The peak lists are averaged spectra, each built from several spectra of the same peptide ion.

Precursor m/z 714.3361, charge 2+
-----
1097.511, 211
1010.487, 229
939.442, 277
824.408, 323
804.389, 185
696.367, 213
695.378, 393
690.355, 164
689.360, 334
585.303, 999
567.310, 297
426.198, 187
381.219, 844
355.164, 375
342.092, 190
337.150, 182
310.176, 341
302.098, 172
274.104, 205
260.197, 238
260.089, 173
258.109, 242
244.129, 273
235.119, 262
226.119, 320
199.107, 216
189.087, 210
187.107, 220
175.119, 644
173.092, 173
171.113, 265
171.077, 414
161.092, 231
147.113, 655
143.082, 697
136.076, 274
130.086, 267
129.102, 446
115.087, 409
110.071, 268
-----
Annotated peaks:
147.113 y1 +K
310.176 y2 +Y
381.219 y3 +A
567.310 y5 +SV
695.378 y7 +GA
824.408 y8 +E
939.442 y9 +D
1010.487 y10 +A
1097.511 y11 +S
173.092 b2 +TA
244.129 b3 +A
129.102 y1-H2O
130.086 y1-NH3
226.119 b3-H2O
258.109 internal EGA
274.104 internal SAD
302.098 internal DEG
136.076 immonium Y
Shortlist:
#1 TAASSADEGASVAYK: 0.99
Modified residues: none
Monoisotopic mass: 1426.6576 Da
Intensity explained: 46%
Residues the ladder does not order: T1-A2, G9-A10, S11-V12

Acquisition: The sample under study is from Escherichia coli. Peptides were fragmented with HCD.